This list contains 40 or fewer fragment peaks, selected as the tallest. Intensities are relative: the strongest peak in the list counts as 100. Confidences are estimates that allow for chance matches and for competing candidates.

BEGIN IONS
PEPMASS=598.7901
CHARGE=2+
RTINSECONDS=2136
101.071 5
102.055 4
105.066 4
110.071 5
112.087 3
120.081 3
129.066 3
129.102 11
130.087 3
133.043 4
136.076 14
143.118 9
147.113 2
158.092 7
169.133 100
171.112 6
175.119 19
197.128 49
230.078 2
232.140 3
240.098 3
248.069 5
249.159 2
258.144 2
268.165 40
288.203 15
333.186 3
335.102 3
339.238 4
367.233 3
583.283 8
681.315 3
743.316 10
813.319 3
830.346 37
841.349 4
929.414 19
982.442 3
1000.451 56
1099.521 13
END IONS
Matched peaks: 175.12 = y1 +R | 232.14 = y2 +G | 333.19 = y3 +T | 583.28 = y5 +SY | 743.32 = y6 +C(+57.02) | 830.35 = y7 +S | 929.41 = y8 +V | 1000.45 = y9 +A | 1099.52 = y10 +V | 197.13 = b2 +PV | 268.17 = b3 +A | 367.23 = b4 +V | 158.09 = y1-NH3 | 813.32 = y7-NH3 | 982.44 = y9-H2O | 169.13 = a2 | 339.24 = a4 | 143.12 = VA-CO internal | 171.11 = VA internal | 248.07 = SC(+57.02) internal | 258.14 = AVS internal | 335.10 = SC(+57.02)S internal | 112.09 = imm R-NH3 | 133.04 = imm C(cam) | 136.08 = imm Y
Proposed sequence: PVAVSC(+57.02)SYTGR
Assignment confidence: 99%
Molecular formula: C50H81N15O17S; Intensity explained: 86%; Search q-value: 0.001; Order not fixed by the main ion series: S7-Y8

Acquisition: The sample comes from Mus musculus. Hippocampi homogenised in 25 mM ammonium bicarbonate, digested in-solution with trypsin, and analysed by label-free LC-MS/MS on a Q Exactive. Digest: trypsin. MS/MS acquired on Q Exactive.